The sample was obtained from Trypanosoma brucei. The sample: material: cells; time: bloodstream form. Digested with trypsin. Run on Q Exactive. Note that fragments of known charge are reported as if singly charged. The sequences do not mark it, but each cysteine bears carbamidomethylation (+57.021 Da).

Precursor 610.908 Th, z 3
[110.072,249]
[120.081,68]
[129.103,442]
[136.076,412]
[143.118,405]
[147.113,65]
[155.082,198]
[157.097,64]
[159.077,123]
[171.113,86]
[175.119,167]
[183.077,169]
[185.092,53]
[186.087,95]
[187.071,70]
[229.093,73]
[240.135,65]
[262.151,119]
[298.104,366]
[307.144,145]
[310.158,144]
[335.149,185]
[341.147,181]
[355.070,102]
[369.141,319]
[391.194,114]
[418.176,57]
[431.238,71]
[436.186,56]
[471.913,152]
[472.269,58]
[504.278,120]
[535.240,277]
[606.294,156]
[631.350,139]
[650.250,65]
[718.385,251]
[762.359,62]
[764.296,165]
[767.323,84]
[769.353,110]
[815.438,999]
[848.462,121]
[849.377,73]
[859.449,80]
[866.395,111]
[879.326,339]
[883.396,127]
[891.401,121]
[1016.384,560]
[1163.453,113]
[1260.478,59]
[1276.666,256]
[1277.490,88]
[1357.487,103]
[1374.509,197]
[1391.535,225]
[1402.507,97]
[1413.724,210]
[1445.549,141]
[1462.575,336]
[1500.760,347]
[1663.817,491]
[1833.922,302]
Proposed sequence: (-17.03)-QADAANNFHDNDAECR [almost certain]
Modified residues: cyclisation to pyroglutamate on the N-terminus | Theoretical neutral mass: 1829.7023 Da | Observed mass: 1829.702 Da | Residues the ladder does not order: Q1-A2, D12-E14
Labelled peaks:
m/z 175.119: y1
m/z 335.149: y2
m/z 650.250: y5
m/z 764.296: y6
m/z 879.326: y7
m/z 1016.384: y8
m/z 1163.453: y9
m/z 1277.490: y10
m/z 1391.535: y11
m/z 1462.575: y12
m/z 183.077: b2
m/z 298.104: b3
m/z 369.141: b4
m/z 1260.478: y10-NH3
m/z 1374.509: y11-NH3
m/z 1445.549: y12-NH3
m/z 155.082: a2
m/z 341.147: a4
m/z 110.072: immonium H
m/z 120.081: immonium F